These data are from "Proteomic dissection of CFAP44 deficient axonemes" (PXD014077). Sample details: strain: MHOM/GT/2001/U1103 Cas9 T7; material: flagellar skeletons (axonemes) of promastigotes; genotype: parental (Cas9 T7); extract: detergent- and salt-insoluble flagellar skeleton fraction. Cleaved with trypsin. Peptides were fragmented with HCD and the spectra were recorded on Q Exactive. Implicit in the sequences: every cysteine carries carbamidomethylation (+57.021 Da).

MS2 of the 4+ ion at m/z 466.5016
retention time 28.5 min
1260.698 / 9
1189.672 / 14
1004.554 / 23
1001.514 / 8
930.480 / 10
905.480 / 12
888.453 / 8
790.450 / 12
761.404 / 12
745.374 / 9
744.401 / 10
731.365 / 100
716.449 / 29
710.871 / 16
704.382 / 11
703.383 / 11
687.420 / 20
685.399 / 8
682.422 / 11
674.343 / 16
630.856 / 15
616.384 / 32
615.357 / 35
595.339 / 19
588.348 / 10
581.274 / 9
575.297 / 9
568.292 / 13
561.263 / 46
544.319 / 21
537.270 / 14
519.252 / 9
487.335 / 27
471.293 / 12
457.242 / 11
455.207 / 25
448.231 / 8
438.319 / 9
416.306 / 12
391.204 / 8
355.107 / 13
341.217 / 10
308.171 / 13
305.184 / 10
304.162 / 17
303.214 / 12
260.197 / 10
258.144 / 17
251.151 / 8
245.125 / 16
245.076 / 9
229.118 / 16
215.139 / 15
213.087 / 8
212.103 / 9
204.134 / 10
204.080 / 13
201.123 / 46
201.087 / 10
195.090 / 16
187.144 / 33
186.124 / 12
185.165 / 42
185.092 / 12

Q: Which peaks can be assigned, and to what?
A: 185.17 a2; 260.20 y2; 471.29 y4; 537.27 b10²⁺; 595.34 y10²⁺; 630.86 y11²⁺; 710.87 y12²⁺; 745.37 b13²⁺; 761.40 y13²⁺; 790.45 y6; 888.45 y7-NH3; 905.48 y7; 1004.55 y8; 1189.67 y10; 1260.70 y11

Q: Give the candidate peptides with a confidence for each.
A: IVETCAGKVDRYPNLK (prob. 99%)
Likely interfering peptide: SLGLGAEER (2+), giving 201.12 b2; 258.14 b3; 304.16 y2; 561.26 y5; 674.34 y6; 731.37 y7